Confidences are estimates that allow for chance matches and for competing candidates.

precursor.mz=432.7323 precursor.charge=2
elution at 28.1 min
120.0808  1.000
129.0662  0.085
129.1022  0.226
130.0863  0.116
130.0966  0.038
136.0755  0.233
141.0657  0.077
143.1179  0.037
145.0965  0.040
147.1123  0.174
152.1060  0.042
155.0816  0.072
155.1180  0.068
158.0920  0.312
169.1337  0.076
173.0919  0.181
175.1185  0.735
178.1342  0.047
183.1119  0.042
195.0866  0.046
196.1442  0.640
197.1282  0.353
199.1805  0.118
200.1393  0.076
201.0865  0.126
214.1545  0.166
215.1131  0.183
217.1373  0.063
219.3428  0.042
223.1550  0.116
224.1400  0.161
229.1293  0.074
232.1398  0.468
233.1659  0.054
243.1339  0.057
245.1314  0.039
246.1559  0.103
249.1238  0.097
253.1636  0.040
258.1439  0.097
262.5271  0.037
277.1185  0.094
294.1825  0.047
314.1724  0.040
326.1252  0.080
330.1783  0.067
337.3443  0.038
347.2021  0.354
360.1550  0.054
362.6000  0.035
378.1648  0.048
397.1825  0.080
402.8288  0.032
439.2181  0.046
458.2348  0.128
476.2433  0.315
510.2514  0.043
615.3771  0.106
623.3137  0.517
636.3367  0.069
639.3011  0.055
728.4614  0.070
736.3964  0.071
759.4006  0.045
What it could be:
1. QLFETAR (99%)
Formula: C38H61N11O12 | Precursor error: -0.1 ppm | Explained intensity: 50% | Backbone bonds with an ion: 6 of 6 | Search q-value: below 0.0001 | Source protein: Amidophosphoribosyltransferase (purF, B4EZF1) | Protein positions: 114-120 | Organism: Proteus mirabilis | Observed mass: 863.450 Da | Stretches of unproven order: none
Peak labels:
| m/z | ion |
|---|---|
| 175.12 | y1 |
| 246.16 | y2 |
| 347.20 | y3 |
| 476.24 | y4 |
| 623.31 | y5 |
| 736.40 | y6 |
| 158.09 | y1-NH3 |
| 229.13 | y2-NH3 |
| 330.18 | y3-NH3 |
| 458.23 | y4-H2O |
| 224.14 | b2-H2O |
| 214.15 | a2 |
| 145.10 | internal-TA-CO |
| 155.08 | internal-TA-H2O |
| 173.09 | internal-TA |
| 249.12 | internal-FE-CO |
| 277.12 | internal-FE |
| 360.16 | internal-FET-H2O |
| 378.16 | internal-FET |
| 120.08 | immonium F |

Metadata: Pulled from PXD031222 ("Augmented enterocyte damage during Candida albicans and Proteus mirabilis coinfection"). The study's record names Candida albicans and Proteus mirabilis HI4320. The sample: strain: HI4320; medium: KBM cell culture medium; treatment: none (unconditioned medium); time: 5 h. The digestion used trypsin. The instrument used was Q Exactive HF.